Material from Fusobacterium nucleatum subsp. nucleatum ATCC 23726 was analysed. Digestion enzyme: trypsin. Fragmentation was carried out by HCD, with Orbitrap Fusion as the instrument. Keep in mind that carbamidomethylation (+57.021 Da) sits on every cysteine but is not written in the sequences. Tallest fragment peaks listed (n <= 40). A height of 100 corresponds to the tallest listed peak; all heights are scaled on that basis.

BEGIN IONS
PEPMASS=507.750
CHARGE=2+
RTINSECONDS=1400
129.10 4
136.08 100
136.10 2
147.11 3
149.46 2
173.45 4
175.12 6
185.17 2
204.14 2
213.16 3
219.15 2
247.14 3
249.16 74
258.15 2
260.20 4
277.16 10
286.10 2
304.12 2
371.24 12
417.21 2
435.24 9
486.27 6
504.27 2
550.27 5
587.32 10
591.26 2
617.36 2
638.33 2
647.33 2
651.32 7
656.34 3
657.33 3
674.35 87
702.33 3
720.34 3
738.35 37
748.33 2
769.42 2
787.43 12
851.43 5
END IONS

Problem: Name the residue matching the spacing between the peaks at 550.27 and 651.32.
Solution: The interval measures 101.05 and matches threonine (T), residue mass 101.05.

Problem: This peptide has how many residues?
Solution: 8 amino acid residues.

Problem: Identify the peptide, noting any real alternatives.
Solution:
* YLSTDLM(ox)R (almost certain, 99%)

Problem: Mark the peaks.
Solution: y1 175.12; y3 435.24; y4 550.27; y5 651.32; y6 738.35; y7 851.43; b2 277.16; y3-64 371.24; y4-64 486.27; y5-64 587.32; y6-64 674.35; y6-18 720.34; y7-64 787.43; y7-18(2+) 417.21; a2 249.16; int STD-18 286.10; int STD 304.12; Y immonium 136.08

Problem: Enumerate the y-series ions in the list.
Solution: y1, y3, y4, y5, y6 and y7.

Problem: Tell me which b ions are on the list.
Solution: b2.